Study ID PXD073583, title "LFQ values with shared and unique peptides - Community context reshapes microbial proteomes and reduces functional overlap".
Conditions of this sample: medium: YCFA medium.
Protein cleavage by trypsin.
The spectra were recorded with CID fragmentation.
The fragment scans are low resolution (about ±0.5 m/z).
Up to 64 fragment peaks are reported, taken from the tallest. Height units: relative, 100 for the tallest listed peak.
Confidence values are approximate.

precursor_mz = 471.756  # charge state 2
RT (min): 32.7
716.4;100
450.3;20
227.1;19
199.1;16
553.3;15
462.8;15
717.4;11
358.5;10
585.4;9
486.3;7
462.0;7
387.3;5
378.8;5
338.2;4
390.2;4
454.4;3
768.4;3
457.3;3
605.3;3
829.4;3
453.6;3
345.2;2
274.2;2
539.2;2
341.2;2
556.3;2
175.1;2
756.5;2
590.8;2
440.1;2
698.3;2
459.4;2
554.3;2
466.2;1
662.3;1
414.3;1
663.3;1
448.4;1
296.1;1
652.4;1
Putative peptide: LLYSQYR [fairly high] or LIYSQYR [very low]
The sequence fits with Ile and with Leu.
Formula: C44H67N11O12; Calculated monoisotopic mass: 941.4971 Da; Intensity explained: 70%; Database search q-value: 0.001; Precursor neutral mass: 941.497 Da
Peak identities (top candidate):
y_1: 175.1
a_2: 199.1
b_2: 227.1
y_2: 338.2
y_5(2+): 358.5
b_3: 390.2
prec-18(2+): 462.8
y_3: 466.2
y_4: 553.3
y_4 M+1: 554.3
b_5: 605.3
y_5: 716.4
y_5 M+1: 717.4
b_6: 768.4
y_6: 829.4